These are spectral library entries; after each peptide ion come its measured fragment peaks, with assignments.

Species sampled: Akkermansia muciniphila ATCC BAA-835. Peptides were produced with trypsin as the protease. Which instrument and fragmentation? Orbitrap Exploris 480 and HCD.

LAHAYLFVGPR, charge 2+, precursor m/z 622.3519
[
(102.055, 49)
(102.505, 32)
(110.071, 528) imm(H)
(129.102, 65)
(136.076, 92) imm(Y)
(138.066, 34)
(157.134, 47) a2
(173.093, 22)
(175.119, 47) y1
(181.108, 94) internal AH-CO
(183.149, 27)
(185.129, 20) b2
(192.077, 24)
(201.088, 20)
(207.112, 64) internal AY-CO
(209.103, 302) internal AH
(211.181, 20)
(235.107, 60) internal AY
(255.146, 37) y2-NH3
(273.156, 21)
(278.198, 21)
(280.141, 43) internal AHA
(288.203, 21)
(304.176, 68) b3-H2O
(308.135, 43)
(312.166, 60) y3-NH3
(322.187, 410) b3
(329.193, 78) y3
(354.157, 36)
(365.230, 41) a4
(372.167, 37) internal HAY
(393.225, 131) b4
(428.261, 55) y4
(443.205, 19) internal AHAY
(485.250, 25) internal HAYL
(521.285, 70)
(528.289, 40) a5
(530.290, 813) y9^2
(535.283, 19)
(545.303, 143)
(548.289, 41)
(556.290, 74) b5
(565.809, 157) y10^2
(570.804, 30)
(575.330, 169) y5
(580.312, 30)
(604.835, 39)
(609.334, 69)
(613.339, 21) precursor-H2O^2
(669.372, 41) b6
(678.372, 23)
(688.414, 278) y6
(722.423, 31)
(755.442, 50)
(809.452, 74)
(816.440, 30) b7
(851.477, 810) y7
(874.466, 27)
(880.490, 65)
(922.515, 1000) y8
(1004.451, 19)
(1009.535, 68)
(1059.575, 118) y9
(1080.571, 22)
]
Conf.: 0.99

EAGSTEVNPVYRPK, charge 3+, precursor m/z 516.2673
[
(102.055, 110) a1
(117.066, 169) internal GS-CO
(129.102, 110) y1-H2O
(145.061, 56) internal GS
(153.066, 70)
(155.081, 247)
(169.134, 105)
(171.076, 63)
(173.092, 183) a2
(175.119, 67)
(183.076, 299) b2-H2O
(183.111, 61)
(201.087, 55) b2
(201.123, 53)
(203.102, 53) internal TE-CO
(211.108, 61)
(212.102, 62) internal NP
(213.086, 50) internal TE-H2O
(214.118, 92) internal VN
(228.099, 63)
(228.135, 133)
(231.097, 197) internal TE
(244.166, 63) y2
(251.176, 101)
(299.134, 67)
(309.120, 69)
(327.130, 78) b4-H2O
(330.168, 54) internal TEV
(357.139, 50)
(380.229, 396) y6^2
(392.155, 87)
(400.267, 64) y3
(403.238, 63)
(410.166, 106)
(428.740, 52) y7-NH3^2
(435.233, 48)
(437.251, 122) y7^2
(473.221, 62)
(478.898, 128)
(486.784, 59) y8^2
(498.316, 56)
(521.199, 53)
(539.208, 96)
(542.302, 58) y9-H2O^2
(551.305, 106) y9^2
(557.215, 54) b6-H2O
(563.330, 685) y4
(576.266, 74)
(592.337, 76)
(601.830, 124) y10^2
(631.358, 53)
(640.788, 311)
(645.348, 52) y11^2
(662.399, 185) y5
(673.859, 102) y12^2
(706.374, 169)
(734.304, 47)
(759.451, 1000) y6
(805.442, 179)
(856.479, 56)
(873.495, 371) y7
(884.462, 59)
(919.484, 79)
(972.563, 118) y8
]
Conf.: 0.99

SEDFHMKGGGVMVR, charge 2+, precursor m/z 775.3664
[
(110.071, 545) imm(H)
(129.102, 828)
(130.087, 164)
(136.075, 307)
(147.112, 280)
(175.119, 482) y1
(201.124, 169)
(218.149, 344)
(228.134, 458)
(332.111, 218) b3
(381.215, 203)
(441.196, 141)
(449.167, 304)
(532.250, 322)
(536.283, 540) y10^2
(588.235, 354)
(609.817, 435) y11^2
(616.224, 319)
(618.345, 164) y6
(623.319, 247)
(633.344, 202)
(660.335, 229)
(660.838, 481)
(661.351, 194)
(662.331, 252)
(666.336, 191)
(667.324, 305) y12^2
(675.362, 700) y7
(690.320, 746)
(716.882, 186)
(717.380, 853)
(730.386, 156)
(740.376, 149)
(747.280, 241) b6
(747.418, 202)
(757.408, 454)
(758.397, 756)
(765.896, 173)
(766.385, 488)
(803.454, 798) y8
(832.393, 168)
(867.904, 169)
(909.503, 213)
(928.447, 489)
(928.961, 224)
(934.495, 1000) y9
(935.487, 260)
(936.444, 183)
(966.518, 418)
(992.485, 272)
(993.015, 168)
(1049.047, 281)
(1049.531, 269)
(1068.513, 177)
(1069.519, 241)
(1071.552, 289) y10
(1079.607, 251)
(1100.619, 219)
(1167.598, 206)
(1168.571, 313)
(1194.640, 181)
(1331.645, 472)
(1402.692, 213)
(1445.756, 179)
]
Conf.: 0.99